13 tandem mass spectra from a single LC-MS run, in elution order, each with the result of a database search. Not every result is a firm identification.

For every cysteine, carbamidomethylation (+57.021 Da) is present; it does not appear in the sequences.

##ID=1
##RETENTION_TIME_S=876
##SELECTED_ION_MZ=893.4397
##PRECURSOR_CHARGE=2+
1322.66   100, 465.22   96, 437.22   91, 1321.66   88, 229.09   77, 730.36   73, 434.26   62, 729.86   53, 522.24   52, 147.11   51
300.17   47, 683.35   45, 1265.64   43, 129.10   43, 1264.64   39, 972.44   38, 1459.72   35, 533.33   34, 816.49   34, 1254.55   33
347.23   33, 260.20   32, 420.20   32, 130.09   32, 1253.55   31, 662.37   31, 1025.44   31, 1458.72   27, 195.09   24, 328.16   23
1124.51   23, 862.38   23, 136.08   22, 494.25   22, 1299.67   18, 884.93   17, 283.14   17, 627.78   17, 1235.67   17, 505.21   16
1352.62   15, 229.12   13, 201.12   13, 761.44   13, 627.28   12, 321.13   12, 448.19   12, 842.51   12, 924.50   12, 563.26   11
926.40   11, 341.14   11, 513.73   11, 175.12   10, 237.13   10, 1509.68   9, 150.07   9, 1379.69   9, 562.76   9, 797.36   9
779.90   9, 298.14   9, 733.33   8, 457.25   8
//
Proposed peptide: GGNVHGPNEYVEVSSLK
How sure: 0.99
Next best: none in contention
Species: Coprothermobacter proteolyticus
Neutral mass: 1784.865 Da
Interpreted peaks: y1-H2O (129.10), y1-NH3 (130.09), immonium Y (136.08), y1 (147.11), internal-HG (195.09), internal-SL (201.12), b3 (229.09), internal-VE (229.12), internal-VH (237.13), y2 (260.20), a4 (300.17), b4 (328.16), internal-PNE (341.14), y3 (347.23), y4 (434.26), a5 (437.22), b5-NH3 (448.19), b5 (465.22), a6 (494.25), b6-NH3 (505.21), b6 (522.24), y5 (533.33), b11(2+) (562.76), b11(2+)+i (563.26), b12(2+) (627.28), b12(2+)+i (627.78), y6 (662.37), y13(2+) (729.86), y13(2+)+i (730.36), b8 (733.33), y7 (761.44), b9 (862.38), prec-NH3(2+) (884.93), y8 (924.50), b10 (1025.44), b11 (1124.51), b12 (1253.55), b12+i (1254.55), y11 (1264.64), y11+i (1265.64), y12 (1321.66), y12+i (1322.66), b13 (1352.62), y13 (1458.72), y13+i (1459.72)

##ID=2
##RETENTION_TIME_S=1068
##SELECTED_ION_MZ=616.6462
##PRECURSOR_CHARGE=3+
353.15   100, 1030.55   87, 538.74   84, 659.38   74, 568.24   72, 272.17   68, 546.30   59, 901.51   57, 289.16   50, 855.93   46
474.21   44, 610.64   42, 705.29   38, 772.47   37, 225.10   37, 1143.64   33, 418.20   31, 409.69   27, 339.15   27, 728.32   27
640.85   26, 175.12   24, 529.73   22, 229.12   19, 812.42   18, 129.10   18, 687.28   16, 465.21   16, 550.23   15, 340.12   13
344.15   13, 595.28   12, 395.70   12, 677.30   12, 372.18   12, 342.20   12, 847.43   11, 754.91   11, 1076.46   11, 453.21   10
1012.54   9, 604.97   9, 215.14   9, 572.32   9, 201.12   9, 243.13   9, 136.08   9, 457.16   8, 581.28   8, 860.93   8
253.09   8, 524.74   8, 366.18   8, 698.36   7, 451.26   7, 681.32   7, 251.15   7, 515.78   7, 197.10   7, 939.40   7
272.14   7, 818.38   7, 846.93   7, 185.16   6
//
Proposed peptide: (ac)-MNWGKRM(ox)NIEEIIR
How sure: 0.45
Next best: (ac)-M(ox)NWGKRMNIEEIIR (0.10)
Neutral mass: 1846.917 Da
Interpreted peaks for the leading candidate: y1 (175.12), internal-IEE (372.18), b3-NH3 (457.16), b8-H2O(2+) (529.73), b8(2+) (538.74), b9(2+) (595.28), prec-H2O(3+) (610.64), y5 (659.38), y6 (772.47), b8 (1076.46)

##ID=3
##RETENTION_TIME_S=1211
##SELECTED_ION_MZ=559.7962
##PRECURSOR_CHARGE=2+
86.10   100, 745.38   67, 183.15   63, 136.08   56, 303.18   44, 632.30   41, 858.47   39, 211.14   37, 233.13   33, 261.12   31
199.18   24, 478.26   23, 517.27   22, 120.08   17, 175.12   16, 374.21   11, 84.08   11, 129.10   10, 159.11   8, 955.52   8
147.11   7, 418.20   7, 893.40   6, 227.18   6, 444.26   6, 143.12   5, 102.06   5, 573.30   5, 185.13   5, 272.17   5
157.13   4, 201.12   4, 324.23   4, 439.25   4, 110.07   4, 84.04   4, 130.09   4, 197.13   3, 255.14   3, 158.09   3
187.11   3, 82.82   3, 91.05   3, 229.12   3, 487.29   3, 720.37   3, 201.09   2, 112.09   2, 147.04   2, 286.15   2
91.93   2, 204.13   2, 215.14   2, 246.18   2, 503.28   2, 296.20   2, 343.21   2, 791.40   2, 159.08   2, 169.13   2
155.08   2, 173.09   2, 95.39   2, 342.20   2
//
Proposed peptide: YPIIDVDGAR
How sure: 0.99
Next best: none in contention
Species: Tepidanaerobacter acetatoxydans
Neutral mass: 1117.578 Da
Interpreted peaks: immonium L/I (86.10), immonium R-NH3 (112.09), immonium Y (136.08), y1-NH3 (158.09), y1 (175.12), internal-PI-CO (183.15), internal-II-CO (199.18), internal-ID-CO (201.12), internal-PI (211.14), internal-II (227.18), internal-ID (229.12), a2 (233.13), b2 (261.12), y3-NH3 (286.15), y3 (303.18), internal-PII (324.23), internal-IID (342.20), b3 (374.21), y4 (418.20), internal-PIID (439.25), y9(2+) (478.26), b4 (487.29), y5 (517.27), y6 (632.30), y7 (745.38), y8 (858.47), y9 (955.52)

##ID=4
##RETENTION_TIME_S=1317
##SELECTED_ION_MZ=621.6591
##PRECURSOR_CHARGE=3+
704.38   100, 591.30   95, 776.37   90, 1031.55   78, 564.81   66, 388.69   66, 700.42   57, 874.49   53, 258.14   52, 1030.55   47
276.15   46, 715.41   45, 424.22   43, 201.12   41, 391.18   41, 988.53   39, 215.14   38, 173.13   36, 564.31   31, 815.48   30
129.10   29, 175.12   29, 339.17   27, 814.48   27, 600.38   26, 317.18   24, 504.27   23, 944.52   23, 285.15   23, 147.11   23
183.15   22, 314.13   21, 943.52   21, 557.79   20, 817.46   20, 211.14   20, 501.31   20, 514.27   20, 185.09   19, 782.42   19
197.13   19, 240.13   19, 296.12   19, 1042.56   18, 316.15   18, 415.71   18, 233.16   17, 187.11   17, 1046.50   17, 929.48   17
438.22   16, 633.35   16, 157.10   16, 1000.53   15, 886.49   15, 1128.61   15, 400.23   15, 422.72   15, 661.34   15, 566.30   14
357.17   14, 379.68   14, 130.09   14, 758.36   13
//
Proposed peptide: RKDNFDVNGLLSLDEK
How sure: 0.99
Next best: none in contention
Species: Acetivibrio thermocellus
Neutral mass: 1861.955 Da
Interpreted peaks: y1-H2O (129.10), y1-NH3 (130.09), y1 (147.11), y2-H2O (258.14), y2 (276.15), internal-NGL (285.15), internal-SLD (316.15), b6-H2O(2+) (379.68), b6(2+) (388.69), y3 (391.18), b3 (400.23), b7(2+) (438.22), y4 (504.27), b4 (514.27), y5 (591.30), a5 (633.35), b5 (661.34), y6 (704.38), b6-H2O (758.36), b6 (776.37), y7 (817.46), y8 (874.49), y9 (988.53), b9 (1046.50)

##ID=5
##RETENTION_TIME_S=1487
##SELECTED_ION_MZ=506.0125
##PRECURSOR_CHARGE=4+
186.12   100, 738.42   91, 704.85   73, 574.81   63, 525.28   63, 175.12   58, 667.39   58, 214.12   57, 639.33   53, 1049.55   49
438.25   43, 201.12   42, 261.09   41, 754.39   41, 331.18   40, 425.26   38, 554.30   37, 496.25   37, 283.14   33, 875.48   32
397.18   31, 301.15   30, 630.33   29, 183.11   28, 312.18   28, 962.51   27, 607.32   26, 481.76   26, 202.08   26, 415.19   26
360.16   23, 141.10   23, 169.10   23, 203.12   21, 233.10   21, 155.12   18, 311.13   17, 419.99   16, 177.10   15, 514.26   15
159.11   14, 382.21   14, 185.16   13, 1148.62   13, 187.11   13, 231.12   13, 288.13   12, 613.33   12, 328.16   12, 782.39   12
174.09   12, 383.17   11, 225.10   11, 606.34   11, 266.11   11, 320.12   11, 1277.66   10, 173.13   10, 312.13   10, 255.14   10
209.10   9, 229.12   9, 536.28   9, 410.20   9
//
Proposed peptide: NVNSVVMEVSSHALELHR
How sure: 0.99
Next best: none in contention
Species: Acetivibrio thermocellus
Neutral mass: 2020.021 Da
Interpreted peaks: internal-SV-CO (159.11), internal-SV-H2O (169.10), internal-NS-CO (174.09), y1 (175.12), a2 (186.12), internal-SV (187.11), internal-EV-CO (201.12), internal-NS (202.08), internal-VM-CO (203.12), internal-HA (209.10), b2 (214.12), internal-SH (225.10), internal-EV (229.12), internal-VM (231.12), internal-ME-CO (233.10), internal-ME (261.09), internal-VNS-H2O (283.14), internal-VNS (301.15), b3-NH3 (311.13), internal-SSH (312.13), y2 (312.18), b3 (328.16), internal-VME (360.16), internal-SSHA (383.17), b4-H2O (397.18), b4 (415.19), y3 (425.26), y7(2+) (438.25), y8(2+) (481.76), b5-H2O (496.25), b5 (514.26), y9(2+) (525.28), y14(3+) (536.28), y4 (554.30), y10(2+) (574.81), b6 (613.33), y11-H2O(2+) (630.33), y11(2+) (639.33), y5 (667.39), y12(2+) (704.85), y6 (738.42), y13(2+) (754.39), y7 (875.48), y8 (962.51), y9 (1049.55), y10 (1148.62), y11 (1277.66)

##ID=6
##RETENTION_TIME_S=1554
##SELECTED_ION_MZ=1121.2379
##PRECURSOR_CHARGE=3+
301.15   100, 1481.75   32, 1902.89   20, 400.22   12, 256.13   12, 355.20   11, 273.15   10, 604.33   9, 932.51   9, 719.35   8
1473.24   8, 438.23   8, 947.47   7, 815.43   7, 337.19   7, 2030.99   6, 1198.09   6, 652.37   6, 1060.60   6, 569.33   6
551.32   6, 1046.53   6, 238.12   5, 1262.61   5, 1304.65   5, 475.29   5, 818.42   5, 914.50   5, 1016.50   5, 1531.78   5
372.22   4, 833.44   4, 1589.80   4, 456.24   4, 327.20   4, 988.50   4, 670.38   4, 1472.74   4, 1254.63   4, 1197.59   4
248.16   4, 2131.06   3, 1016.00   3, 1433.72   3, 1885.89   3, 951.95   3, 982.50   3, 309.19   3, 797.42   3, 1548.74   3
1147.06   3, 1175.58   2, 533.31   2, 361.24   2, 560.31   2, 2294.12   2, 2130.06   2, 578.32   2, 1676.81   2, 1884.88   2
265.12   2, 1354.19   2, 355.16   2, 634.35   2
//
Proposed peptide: SNVVPGTVTLTYVKPEQGTQSEVEVDENLTK
How sure: 0.99
Next best: none in contention
Species: Coprothermobacter proteolyticus
Neutral mass: 3360.692 Da
Interpreted peaks: internal-PGT-H2O (238.12), y2 (248.16), internal-PGT (256.13), internal-TY (265.12), a3 (273.15), b3 (301.15), internal-KPE-H2O (337.19), internal-PEQ (355.16), internal-KPE (355.20), y3 (361.24), a4 (372.22), b4 (400.22), internal-PGTVT (456.24), y4 (475.29), internal-PGTVTL (569.33), y5 (604.33), y6 (719.35), y7 (818.42), y8 (947.47), y17(2+) (951.95), y18(2+) (1016.00), y18(2+)+i (1016.50), y9 (1046.53), y20(2+) (1147.06), y10 (1175.58), y21(2+) (1197.59), y21(2+)+i (1198.09), y11 (1262.61), y23(2+) (1304.65), y24(2+) (1354.19), y27-H2O(2+) (1472.74), y27-NH3(2+) (1473.24), y27(2+) (1481.75), y14 (1548.74), y15 (1676.81), y17-H2O (1884.88), y17-H2O+i (1885.89), y17 (1902.89), y18 (2030.99), y19 (2130.06), y19+i (2131.06)

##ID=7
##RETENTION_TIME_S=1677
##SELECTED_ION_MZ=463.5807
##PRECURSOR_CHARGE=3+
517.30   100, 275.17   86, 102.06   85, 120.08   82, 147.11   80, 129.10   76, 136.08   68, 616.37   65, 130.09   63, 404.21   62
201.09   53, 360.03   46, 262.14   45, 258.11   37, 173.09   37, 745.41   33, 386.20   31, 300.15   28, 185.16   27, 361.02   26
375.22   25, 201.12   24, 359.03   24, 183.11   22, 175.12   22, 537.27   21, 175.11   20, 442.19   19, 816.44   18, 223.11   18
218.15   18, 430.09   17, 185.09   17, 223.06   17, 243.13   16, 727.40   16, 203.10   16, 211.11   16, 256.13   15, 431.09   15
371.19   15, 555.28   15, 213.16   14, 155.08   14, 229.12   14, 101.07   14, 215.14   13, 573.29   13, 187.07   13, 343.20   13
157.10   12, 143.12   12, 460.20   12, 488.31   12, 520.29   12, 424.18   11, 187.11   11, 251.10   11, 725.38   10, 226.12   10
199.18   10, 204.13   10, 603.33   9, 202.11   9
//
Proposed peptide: TTAEGLAEVLEGAK
How sure: 0.99
Next best: none in contention
Species: Coprothermobacter proteolyticus
Neutral mass: 1387.720 Da
Interpreted peaks: immonium E (102.06), y1-H2O (129.10), y1-NH3 (130.09), y1 (147.11), internal-TA-H2O (155.08), internal-TA (173.09), a2 (175.11), b2-H2O (185.09), internal-VL-CO (185.16), internal-EG (187.07), internal-AE (201.09), y2-NH3 (201.12), b2 (203.10), internal-EV-H2O (211.11), internal-VL (213.16), internal-LE-CO (215.14), y2 (218.15), internal-EV (229.12), internal-LE (243.13), b3-H2O (256.13), internal-AEG (258.11), y3 (275.17), internal-EGL (300.15), internal-AEGL (371.19), y4-H2O (386.20), y4 (404.21), b5-H2O (442.19), b5 (460.20), y5 (517.30), b6-H2O (555.28), b6 (573.29), y6 (616.37), y7-H2O (727.40), y7 (745.41), y8 (816.44)

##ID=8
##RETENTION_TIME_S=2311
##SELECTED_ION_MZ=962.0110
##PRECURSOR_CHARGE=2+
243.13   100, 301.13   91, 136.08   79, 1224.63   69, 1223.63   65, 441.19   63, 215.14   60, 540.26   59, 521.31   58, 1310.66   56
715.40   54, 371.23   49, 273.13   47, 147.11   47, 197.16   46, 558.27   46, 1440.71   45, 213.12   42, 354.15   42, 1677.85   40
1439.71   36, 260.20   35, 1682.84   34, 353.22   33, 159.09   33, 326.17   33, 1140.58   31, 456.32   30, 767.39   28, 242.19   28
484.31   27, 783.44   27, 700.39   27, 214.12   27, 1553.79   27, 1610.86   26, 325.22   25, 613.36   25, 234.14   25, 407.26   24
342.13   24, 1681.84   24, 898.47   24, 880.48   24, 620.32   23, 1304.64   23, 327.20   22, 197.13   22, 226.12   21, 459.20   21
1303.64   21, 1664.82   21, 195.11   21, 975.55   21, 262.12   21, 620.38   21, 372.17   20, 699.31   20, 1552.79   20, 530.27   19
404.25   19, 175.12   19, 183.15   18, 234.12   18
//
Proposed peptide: KIEIESPLDDYVNFIK
How sure: 0.99
Next best: none in contention
Species: Acetivibrio thermocellus
Neutral mass: 1922.007 Da
Interpreted peaks: immonium Y (136.08), y1 (147.11), b2 (242.19), y2 (260.20), internal-PLD (326.17), b3-H2O (353.22), b3 (371.23), y3 (407.26), internal-PLDD (441.19), a4 (456.32), b4 (484.31), y4 (521.31), b5 (613.36), y5 (620.38), b6 (700.39), y6 (783.44), y7 (898.47), b10 (1140.58), y10 (1223.63), y10+i (1224.63), b11 (1303.64), b11+i (1304.64), y11 (1310.66), y12 (1439.71), y12+i (1440.71), y13 (1552.79), y13+i (1553.79), y14 (1681.84), y14+i (1682.84)

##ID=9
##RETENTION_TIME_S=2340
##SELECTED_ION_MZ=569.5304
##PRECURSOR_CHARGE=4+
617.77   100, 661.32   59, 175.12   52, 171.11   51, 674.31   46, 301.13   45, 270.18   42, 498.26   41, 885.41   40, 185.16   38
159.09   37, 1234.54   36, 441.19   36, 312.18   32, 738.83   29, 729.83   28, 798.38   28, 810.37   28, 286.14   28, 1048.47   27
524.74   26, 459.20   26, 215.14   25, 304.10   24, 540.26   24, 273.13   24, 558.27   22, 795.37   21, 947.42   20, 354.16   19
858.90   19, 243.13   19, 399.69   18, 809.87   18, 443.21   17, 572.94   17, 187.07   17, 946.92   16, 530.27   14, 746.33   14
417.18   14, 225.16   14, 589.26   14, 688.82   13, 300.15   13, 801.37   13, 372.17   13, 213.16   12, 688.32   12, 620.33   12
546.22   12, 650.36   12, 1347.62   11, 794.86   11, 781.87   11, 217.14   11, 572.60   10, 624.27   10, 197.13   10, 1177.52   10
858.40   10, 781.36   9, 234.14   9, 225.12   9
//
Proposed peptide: GLVIGDMLELGEYSHYWHR
How sure: 0.99
Next best: none in contention
Species: Coprothermobacter proteolyticus
Neutral mass: 2274.092 Da
Interpreted peaks: immonium W (159.09), b2 (171.11), y1 (175.12), internal-LV-CO (185.16), internal-GE (187.07), internal-LV (213.16), internal-LE-CO (215.14), internal-LE-H2O (225.12), internal-LE (243.13), b3 (270.18), internal-HY-CO (273.13), internal-IGD (286.14), internal-ELG (300.15), internal-HY (301.13), internal-GDM (304.10), y2 (312.18), y5(2+) (399.69), internal-IGDM (417.18), y6(2+) (443.21), y3 (498.26), y7(2+) (524.74), y8(2+) (589.26), y9(2+) (617.77), y4 (661.32), y10(2+) (674.31), y11-H2O(2+) (729.83), y11(2+) (738.83), y12(2+) (795.37), y5 (798.38), y6 (885.41), y15(2+) (946.92), y15(2+)+i (947.42), y7 (1048.47), y8 (1177.52), y9 (1234.54), y10 (1347.62)

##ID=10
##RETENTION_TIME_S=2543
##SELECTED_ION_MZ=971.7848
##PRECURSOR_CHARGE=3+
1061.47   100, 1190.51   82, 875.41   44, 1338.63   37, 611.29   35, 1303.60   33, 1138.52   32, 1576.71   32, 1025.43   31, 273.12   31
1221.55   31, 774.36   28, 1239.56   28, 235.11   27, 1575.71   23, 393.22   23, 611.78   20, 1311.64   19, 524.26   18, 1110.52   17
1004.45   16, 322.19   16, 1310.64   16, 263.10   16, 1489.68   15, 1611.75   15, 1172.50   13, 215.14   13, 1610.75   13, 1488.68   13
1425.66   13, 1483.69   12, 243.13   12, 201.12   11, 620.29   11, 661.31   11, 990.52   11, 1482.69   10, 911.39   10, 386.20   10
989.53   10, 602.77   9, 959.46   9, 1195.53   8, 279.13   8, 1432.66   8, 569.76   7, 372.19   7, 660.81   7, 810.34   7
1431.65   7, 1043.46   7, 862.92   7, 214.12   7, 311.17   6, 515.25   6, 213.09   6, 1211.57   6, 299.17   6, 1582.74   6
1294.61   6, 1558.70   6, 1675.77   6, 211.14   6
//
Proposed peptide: DFFDRETNLTVSGQLEGETYSMAFR
How sure: 0.99
Next best: none in contention
Species: Acetivibrio thermocellus
Neutral mass: 2912.333 Da
Interpreted peaks: internal-TV (201.12), internal-LT (215.14), a2 (235.11), internal-LE (243.13), b2 (263.10), internal-SGQ (273.12), internal-GQL (299.17), y2 (322.19), internal-VSGQ (372.19), internal-SGQL (386.20), y3 (393.22), y4 (524.26), b9(2+) (569.76), y5 (611.29), b10(2+) (620.29), b11-H2O(2+) (660.81), b11-H2O(2+)+i (661.31), y6 (774.36), b6 (810.34), y7 (875.41), b7 (911.39), y8 (1004.45), b8 (1025.43), y9-H2O (1043.46), y9 (1061.47), a9 (1110.52), b9 (1138.52), y10-H2O (1172.50), y10 (1190.51), a10 (1211.57), b10-H2O (1221.55), b10 (1239.56), y11 (1303.60), a11 (1310.64), a11+i (1311.64), b11 (1338.63), b12 (1425.66), y12 (1431.65), y12+i (1432.66), b13 (1482.69), b13+i (1483.69), y13 (1488.68), y13+i (1489.68), y14 (1575.71), y14+i (1576.71), a14 (1582.74), b14 (1610.75), b14+i (1611.75)

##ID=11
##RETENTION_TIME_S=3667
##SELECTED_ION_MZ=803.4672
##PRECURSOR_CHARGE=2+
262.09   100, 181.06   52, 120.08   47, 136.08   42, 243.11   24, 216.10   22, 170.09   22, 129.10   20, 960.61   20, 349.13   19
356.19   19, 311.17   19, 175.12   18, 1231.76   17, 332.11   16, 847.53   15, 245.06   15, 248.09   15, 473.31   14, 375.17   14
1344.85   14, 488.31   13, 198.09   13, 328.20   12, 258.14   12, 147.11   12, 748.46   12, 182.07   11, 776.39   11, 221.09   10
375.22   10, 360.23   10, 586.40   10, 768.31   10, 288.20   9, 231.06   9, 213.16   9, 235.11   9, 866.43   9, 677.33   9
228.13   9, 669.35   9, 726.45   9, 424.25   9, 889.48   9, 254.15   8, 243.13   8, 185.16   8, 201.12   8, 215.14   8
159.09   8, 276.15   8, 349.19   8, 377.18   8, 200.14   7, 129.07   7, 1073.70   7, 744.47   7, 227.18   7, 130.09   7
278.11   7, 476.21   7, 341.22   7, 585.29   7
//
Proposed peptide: NM(ox)LGTIIVFLLVEK
How sure: 0.99
Next best: none in contention
Neutral mass: 1604.920 Da
Interpreted peaks: immonium F (120.08), y1-H2O (129.10), y1-NH3 (130.09), y1 (147.11), b2-CH4SO (198.09), b2-NH3 (245.06), y2-H2O (258.14), b2 (262.09), y2 (276.15), b3-CH4SO (311.17), internal-IVF (360.23), b3 (375.17), y3 (375.22), internal-IIVF (473.31), y4 (488.31), y6 (748.46), y7 (847.53), y8 (960.61), y9 (1073.70), y11 (1231.76), y12 (1344.85)

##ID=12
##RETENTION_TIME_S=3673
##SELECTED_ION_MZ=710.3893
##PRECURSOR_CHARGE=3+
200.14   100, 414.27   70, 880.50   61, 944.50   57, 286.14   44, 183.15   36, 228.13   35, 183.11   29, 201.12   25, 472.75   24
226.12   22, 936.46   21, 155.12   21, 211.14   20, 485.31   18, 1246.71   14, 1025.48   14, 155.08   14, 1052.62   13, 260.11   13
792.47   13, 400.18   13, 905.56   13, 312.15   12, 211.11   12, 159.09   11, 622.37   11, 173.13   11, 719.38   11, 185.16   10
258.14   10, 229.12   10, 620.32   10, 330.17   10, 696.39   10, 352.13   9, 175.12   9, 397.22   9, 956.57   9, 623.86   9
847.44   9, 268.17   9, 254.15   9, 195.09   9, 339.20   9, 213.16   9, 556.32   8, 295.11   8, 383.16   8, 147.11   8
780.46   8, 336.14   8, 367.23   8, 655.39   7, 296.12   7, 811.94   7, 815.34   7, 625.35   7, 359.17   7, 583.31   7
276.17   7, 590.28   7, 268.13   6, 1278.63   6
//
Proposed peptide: LSELASIMQVLPQVLM(ox)NAR
How sure: 0.90
Next best: none in contention
Species: Acetivibrio thermocellus
Neutral mass: 2128.146 Da
Interpreted peaks: a2 (173.13), y1 (175.12), b2-H2O (183.11), b2 (201.12), b3-H2O (312.15), b3 (330.17), internal-LPQ (339.20), internal-MQV (359.17), y8(2+) (472.75), y5-CH4SO (556.32), b6-H2O (583.31), y5 (620.32), y6-CH4SO (655.39), b7-H2O (696.39), y6 (719.38), y7 (847.44), y8-CH4SO (880.50), y8 (944.50)

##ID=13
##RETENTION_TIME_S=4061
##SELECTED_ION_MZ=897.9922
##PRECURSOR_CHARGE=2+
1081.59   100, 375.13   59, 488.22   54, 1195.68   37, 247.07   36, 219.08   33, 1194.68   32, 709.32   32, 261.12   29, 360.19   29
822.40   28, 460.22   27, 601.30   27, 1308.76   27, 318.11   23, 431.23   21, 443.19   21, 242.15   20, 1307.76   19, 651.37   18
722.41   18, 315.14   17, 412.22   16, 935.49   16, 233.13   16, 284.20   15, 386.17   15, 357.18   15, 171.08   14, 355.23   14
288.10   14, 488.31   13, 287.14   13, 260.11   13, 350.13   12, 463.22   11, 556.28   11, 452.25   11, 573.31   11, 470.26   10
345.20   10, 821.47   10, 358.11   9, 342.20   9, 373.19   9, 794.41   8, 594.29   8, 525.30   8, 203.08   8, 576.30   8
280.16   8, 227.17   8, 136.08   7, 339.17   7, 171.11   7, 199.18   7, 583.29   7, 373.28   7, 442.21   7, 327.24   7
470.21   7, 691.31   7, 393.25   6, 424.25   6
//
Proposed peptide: DMAGLLLPYVAYDLIK
How sure: 0.99
Next best: none in contention
Species: Acetivibrio thermocellus
Neutral mass: 1793.970 Da
Interpreted peaks: immonium Y (136.08), internal-GL (171.11), internal-LL-CO (199.18), internal-MA (203.08), a2 (219.08), internal-LL (227.17), internal-PY-CO (233.13), internal-AGL (242.15), b2 (247.07), internal-MAG (260.11), internal-PY (261.12), internal-GLL (284.20), b3 (318.11), internal-DLI (342.20), internal-AYD (350.13), internal-AGLL (355.23), internal-PYV (360.19), internal-MAGL (373.19), y3 (373.28), b4 (375.13), internal-PYVA (431.23), a5 (460.22), internal-AYDL (463.22), b5-H2O (470.21), b5 (488.22), y4 (488.31), a6 (573.31), b6-H2O (583.29), internal-PYVAY (594.29), b6 (601.30), y5 (651.37), internal-PYVAYD (709.32), y6 (722.41), y7 (821.47), y9 (1081.59), y10 (1194.68), y10+i (1195.68), y11 (1307.76), y11+i (1308.76)

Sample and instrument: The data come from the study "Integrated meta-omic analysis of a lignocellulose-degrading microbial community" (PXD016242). Sample conditions: organism: SEM1b microbial consortium (Ruminiclostridium thermocellum, Coprothermobacter proteolyticus, Methanothermobacter thermautotrophicus and others); material: cells from culture; medium: spruce cellulose medium; time: 18 h. Cleavage enzyme: trypsin. Instrument used: Q Exactive. Fragmentation used: HCD.